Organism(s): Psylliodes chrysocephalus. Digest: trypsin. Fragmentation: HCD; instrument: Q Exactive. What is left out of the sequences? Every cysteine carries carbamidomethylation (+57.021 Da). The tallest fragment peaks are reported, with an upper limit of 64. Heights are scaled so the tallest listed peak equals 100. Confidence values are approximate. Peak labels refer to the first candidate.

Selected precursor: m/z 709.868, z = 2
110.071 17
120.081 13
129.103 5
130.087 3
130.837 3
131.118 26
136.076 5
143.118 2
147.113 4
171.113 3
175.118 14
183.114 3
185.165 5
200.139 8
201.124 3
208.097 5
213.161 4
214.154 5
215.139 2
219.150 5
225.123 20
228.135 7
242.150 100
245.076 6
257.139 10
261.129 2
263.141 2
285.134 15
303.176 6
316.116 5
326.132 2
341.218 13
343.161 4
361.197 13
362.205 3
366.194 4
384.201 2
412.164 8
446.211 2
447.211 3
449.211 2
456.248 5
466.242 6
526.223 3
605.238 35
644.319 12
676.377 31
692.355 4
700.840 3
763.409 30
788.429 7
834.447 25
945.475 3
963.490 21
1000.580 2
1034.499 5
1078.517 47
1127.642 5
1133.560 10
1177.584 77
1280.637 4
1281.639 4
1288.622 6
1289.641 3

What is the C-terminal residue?
Arginine, written R.

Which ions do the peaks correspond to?
m/z 175.118: y1 +R
m/z 303.176: y2 +Q
m/z 466.242: y3 +Y
m/z 676.377: y5 +PL
m/z 763.409: y6 +S
m/z 834.447: y7 +A
m/z 963.490: y8 +E
m/z 1078.517: y9 +D
m/z 1177.584: y10 +V
m/z 242.150: b2 +IQ
m/z 341.218: b3 +V
m/z 456.248: b4 +D
m/z 449.211: y3-NH3
m/z 945.475: y8-H2O
m/z 1288.622: y11-NH3
m/z 644.319: y11-H2O++
m/z 225.123: b2-NH3
m/z 214.154: a2
m/z 200.139: int QV-CO
m/z 228.135: int QV
m/z 245.076: int DE
m/z 316.116: int DEA
m/z 343.161: int QVD
m/z 136.076: imm(Y)

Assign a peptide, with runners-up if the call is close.
#1 IQVDEASPLYQR	firm

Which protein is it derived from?
Glucosidase II subunit alpha (PSYICH_LOCUS15423, A0A9P0GMK9), residues 89 to 100.